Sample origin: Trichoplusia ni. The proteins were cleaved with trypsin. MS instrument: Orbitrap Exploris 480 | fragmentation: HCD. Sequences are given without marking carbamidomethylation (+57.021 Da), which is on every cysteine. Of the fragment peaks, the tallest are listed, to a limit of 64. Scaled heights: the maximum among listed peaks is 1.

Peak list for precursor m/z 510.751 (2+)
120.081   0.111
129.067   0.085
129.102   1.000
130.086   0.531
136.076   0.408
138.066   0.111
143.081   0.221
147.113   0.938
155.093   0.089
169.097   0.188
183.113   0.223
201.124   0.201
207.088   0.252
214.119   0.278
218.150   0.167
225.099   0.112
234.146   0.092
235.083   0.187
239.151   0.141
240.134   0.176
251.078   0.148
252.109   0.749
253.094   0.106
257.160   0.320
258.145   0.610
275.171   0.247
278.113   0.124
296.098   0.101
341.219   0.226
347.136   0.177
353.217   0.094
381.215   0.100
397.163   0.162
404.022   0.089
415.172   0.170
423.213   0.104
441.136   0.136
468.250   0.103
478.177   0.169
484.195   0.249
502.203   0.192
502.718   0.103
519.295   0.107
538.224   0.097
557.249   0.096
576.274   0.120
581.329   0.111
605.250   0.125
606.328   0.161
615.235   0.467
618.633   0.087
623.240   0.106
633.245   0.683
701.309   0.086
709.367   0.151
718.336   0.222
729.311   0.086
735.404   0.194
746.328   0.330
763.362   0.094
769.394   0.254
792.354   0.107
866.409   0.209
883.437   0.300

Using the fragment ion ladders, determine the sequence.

The precursor m/z of 510.751 at charge 2+ translates to a neutral mass of 1019.487 Da.

y ions read from the C-terminal end; the starting point is water plus a proton (19.018):
y1 147.113: +128.095 = K
y2 275.171: +128.058 = Q
y4 519.295: +244.124 = maybe F + P, or L/I + M; order not shown
y5 606.328: +87.033 = S
y6 769.394: +163.066 = Y
y7 883.437: +114.043 = N
From the final y ion to the whole peptide (MH+): 137.06 = H

b series (read from the N-terminus; start 1.007, a proton):
b2 252.109: +251.102 = maybe H + N; order not shown
b3 415.172: +163.063 = Y
b4 502.203: +87.031 = S
b5 633.245: +131.042 = M
b6 746.328: +113.083 = L/I
Delta (MH+ - H2O - last b): 256.16 = maybe K + Q; order not shown

So the match is HNYSMLQK, and its mass works out to 1019.486 Da. Caveat: nothing in these steps tells L from I.

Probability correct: 0.99
Labelled peaks: 129.10 = y1-H2O; 130.09 = y1-NH3; 136.08 = imm Y; 147.11 = y1; 235.08 = b2-NH3; 252.11 = b2; 257.16 = y2-H2O; 258.15 = y2-NH3; 275.17 = y2; 278.11 = int NY; 397.16 = b3-H2O; 415.17 = b3; 484.20 = b4-H2O; 502.20 = b4; 519.30 = y4; 605.25 = a5; 606.33 = y5; 615.24 = b5-H2O; 633.25 = b5; 718.34 = a6; 746.33 = b6; 769.39 = y6; 866.41 = y7-NH3; 883.44 = y7